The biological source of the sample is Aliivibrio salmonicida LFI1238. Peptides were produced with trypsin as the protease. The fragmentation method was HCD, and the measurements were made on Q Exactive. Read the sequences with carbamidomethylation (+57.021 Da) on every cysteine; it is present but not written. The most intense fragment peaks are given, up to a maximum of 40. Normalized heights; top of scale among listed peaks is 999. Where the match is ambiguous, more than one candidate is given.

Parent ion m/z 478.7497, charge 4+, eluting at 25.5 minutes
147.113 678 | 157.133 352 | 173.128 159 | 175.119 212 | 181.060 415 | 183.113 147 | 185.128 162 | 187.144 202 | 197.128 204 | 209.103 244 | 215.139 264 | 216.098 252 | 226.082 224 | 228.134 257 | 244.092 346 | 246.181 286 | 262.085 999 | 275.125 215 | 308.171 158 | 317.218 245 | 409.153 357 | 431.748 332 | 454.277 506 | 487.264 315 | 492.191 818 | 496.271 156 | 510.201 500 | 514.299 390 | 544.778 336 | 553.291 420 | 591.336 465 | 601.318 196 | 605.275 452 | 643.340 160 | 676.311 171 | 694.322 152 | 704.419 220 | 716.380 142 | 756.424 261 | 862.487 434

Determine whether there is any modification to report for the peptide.
Yes, the peptide bears oxidation on M2.

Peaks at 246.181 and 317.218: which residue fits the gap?
Gap: 71.037 | Match: alanine (A) | Residue mass: 71.037

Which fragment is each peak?
* 147.113 = y1
* 157.133 = int. IA-CO
* 185.128 = int. IA
* 187.144 = int. TI-CO
* 197.128 = int. TI-H2O
* 209.103 = int. HA
* 215.139 = int. TI
* 216.098 = int. NE-CO
* 226.082 = int. NE-H2O
* 228.134 = int. LN
* 244.092 = int. NE
* 246.181 = y2
* 262.085 = b2
* 275.125 = int. HH
* 308.171 = int. HAV
* 317.218 = y3
* 409.153 = b3
* 431.748 = y8 2+
* 454.277 = y4
* 487.264 = y9-H2O 2+
* 492.191 = b4-H2O
* 496.271 = y9 2+
* 510.201 = b4
* 544.778 = y10-NH3 2+
* 553.291 = y10 2+
* 591.336 = y5
* 601.318 = y11-NH3 2+
* 605.275 = b5-H2O
* 676.311 = b6-H2O
* 694.322 = b6
* 704.419 = y6
* 862.487 = y8

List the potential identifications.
{"NM(+15.99)FTIALNEGTLHHAVK": "confident"}

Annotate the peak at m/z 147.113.
At m/z 147.113: y1, corresponding to the last residue (K), charge 1+.

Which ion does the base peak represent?
What appears at m/z 262.085 is b2, namely the first 2 residues (NM), charge 1+.

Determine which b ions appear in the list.
b2, b3, b4 and b6.

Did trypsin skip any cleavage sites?
None were missed.